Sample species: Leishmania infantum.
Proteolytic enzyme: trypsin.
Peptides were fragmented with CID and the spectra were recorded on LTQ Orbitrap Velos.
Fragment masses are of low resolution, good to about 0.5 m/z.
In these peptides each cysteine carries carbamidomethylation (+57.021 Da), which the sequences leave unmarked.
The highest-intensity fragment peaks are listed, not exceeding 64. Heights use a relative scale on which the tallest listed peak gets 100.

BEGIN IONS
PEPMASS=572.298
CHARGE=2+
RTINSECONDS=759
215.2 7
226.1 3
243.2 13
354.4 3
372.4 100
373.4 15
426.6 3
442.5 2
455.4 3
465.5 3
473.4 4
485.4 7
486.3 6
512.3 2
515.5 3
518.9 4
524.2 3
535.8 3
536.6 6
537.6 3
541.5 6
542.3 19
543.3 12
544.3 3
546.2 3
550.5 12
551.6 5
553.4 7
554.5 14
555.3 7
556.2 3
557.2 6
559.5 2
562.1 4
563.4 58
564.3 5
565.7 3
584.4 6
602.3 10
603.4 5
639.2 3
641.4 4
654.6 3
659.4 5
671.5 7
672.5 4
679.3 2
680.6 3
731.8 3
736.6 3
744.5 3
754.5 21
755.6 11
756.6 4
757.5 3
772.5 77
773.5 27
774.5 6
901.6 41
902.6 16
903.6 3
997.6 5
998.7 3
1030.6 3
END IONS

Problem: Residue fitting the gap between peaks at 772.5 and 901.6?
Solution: Between the peaks lies a gap of 129.1, matching glutamate (E), for which the residue mass is 129.0.

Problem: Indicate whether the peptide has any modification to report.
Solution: No modifications to list.

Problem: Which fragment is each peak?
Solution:
- 372.4: y3
- 772.5: y7
- 563.4: prec-H2O 2+
- 901.6: y8
- 773.5: y7 iso1
- 754.5: b7-H2O or y7-H2O
- 542.3: y5
- 902.6: y8 iso1
- 373.4: y3 iso1
- 243.2: b2
- 602.3: b5
- 215.2: a2
- 485.4: y4
- 671.5: y6
- 584.4: b5-H2O
- 997.6: b9
- 603.4: b5 iso1
- 659.4: b6
- 473.4: b4
- 672.5: y6 iso1
- 641.4: b6-H2O
- 744.5: a7
- 998.7: b9 iso1
- 1030.6: y9
- 455.4: b4-H2O

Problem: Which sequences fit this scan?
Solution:
#1 LEETEGIPQK [99%]

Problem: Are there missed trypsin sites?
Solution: It has none.

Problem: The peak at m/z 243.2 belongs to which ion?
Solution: Identity of m/z 243.2: b2 - the first 2 residues (LE), charge 1+.

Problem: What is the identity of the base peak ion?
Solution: The identity of the m/z 372.4 peak is y3: the last 3 residues (PQK), charge 1+.

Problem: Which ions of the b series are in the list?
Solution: b2, b4, b5, b6 and b9.